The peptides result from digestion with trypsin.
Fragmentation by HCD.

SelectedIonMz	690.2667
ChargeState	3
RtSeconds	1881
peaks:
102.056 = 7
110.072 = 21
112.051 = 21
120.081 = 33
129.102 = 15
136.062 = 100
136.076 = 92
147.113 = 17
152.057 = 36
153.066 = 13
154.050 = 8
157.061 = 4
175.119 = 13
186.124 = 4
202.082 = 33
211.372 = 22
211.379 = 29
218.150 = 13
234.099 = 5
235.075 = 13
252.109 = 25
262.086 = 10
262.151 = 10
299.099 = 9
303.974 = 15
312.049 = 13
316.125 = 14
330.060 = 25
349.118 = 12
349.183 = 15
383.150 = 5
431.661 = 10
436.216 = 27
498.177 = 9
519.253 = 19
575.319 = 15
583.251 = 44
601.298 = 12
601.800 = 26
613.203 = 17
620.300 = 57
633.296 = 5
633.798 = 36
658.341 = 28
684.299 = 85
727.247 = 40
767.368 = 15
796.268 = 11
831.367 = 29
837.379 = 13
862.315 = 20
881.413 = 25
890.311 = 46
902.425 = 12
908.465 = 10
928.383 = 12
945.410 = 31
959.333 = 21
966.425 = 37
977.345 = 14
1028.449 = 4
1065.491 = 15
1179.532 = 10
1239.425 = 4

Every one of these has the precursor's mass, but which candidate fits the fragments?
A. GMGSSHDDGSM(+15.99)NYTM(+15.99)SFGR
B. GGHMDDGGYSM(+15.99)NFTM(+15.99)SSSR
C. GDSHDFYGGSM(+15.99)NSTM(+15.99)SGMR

Candidate B.

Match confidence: 99%
Ion assignments:
- imm. Y, 136.076
- y6, 684.299
- y6-CH4SO, 620.300
- b9, 890.311
- y5, 583.251
- b8, 727.247
- imm. F, 120.081
- y8, 945.410
- y7, 831.367
- y4, 436.216
- b3, 252.109
- y8-CH4SO, 881.413
- b10-H2O, 959.333
- imm. H, 110.072
- a9, 862.315
- y5-CH4SO, 519.253
- b6, 613.203
- y3, 349.183
- y7-CH4SO, 767.368
- b10, 977.345
- y1, 175.119
- int. SM(+15.99), 235.075
- y8-NH3, 928.383
- int. SM(+15.99)N, 349.118
- y2, 262.151
- int. M(+15.99)N, 262.086
- b5, 498.177
- b3-H2O, 234.099
- b4, 383.150
- y9-CH4SO, 1028.449